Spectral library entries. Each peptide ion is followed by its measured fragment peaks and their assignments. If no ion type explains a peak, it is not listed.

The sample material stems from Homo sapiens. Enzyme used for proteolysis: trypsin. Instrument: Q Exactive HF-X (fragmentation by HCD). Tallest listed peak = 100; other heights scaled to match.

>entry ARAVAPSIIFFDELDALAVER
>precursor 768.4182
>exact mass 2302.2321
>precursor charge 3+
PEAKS
[175.119,66] [y1]; [304.161,20] [y2]; [403.233,23] [y3]; [410.173,19] [internal FFD]; [440.277,20] [b9++];
[469.289,26] [b5]; [474.266,54] [y4]; [587.348,31] [y5]; [653.372,18] [b7]; [658.389,49] [y6];
[766.457,100] [b8]; [773.419,79] [y7]; [879.538,87] [b9]; [886.488,36] [y8]; [1015.536,18] [y9];
[1026.612,31] [b10]; [1130.561,46] [y10]; [1277.626,44] [y11]; [1424.685,26] [y12]
Chance of being right: 0.99

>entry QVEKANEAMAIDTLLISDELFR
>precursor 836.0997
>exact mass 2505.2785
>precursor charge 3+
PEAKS
[175.119,19] [y1]; [183.113,6] [internal IS-H2O]; [185.129,7] [internal AI]; [187.144,6] [internal TL-CO]; [199.180,6] [internal LL-CO];
[200.139,9] [a2]; [201.123,6] [internal IS]; [203.085,4] [internal AM]; [215.139,5] [internal TL]; [217.082,11] [internal DT];
[227.175,4] [internal LL]; [228.134,9] [b2]; [229.118,5] [internal VE]; [300.156,7] [internal AID]; [312.155,18] [internal IDT-H2O];
[322.187,16] [y2]; [330.166,12] [internal IDT]; [401.201,5] [internal AIDT]; [435.271,9] [y3]; [435.720,8] [b8++];
[445.195,4] [internal ISDE]; [492.233,7] [b9-H2O++]; [501.239,12] [b9++]; [527.752,11] [b10-H2O++]; [528.248,11] [b10-NH3++];
[536.758,34] [b10++]; [564.316,24] [y4]; [584.295,5] [b11-H2O++]; [584.790,5] [b11-NH3++]; [593.303,12] [b11++];
[641.809,9] [b12-H2O++]; [650.818,9] [b12++]; [679.341,32] [y5]; [692.332,24] [b13-H2O++]; [701.337,23] [b13++];
[748.875,7] [b14-H2O++]; [749.368,7] [b14-NH3++]; [766.372,85] [y6]; [782.369,5] [b7-NH3]; [799.385,5] [b7];
[853.406,10] [b8-NH3]; [870.430,12] [b8]; [879.456,100] [y7]; [984.447,7] [b9-NH3]; [992.541,87] [y8];
[1001.479,10] [b9]; [1054.503,4] [b10-H2O]; [1055.489,12] [b10-NH3]; [1072.509,25] [b10]; [1105.628,15] [y9];
[1185.587,6] [b11]; [1206.675,15] [y10]; [1321.697,29] [y11]; [1383.647,4] [b13-H2O]
Chance of being right: 0.99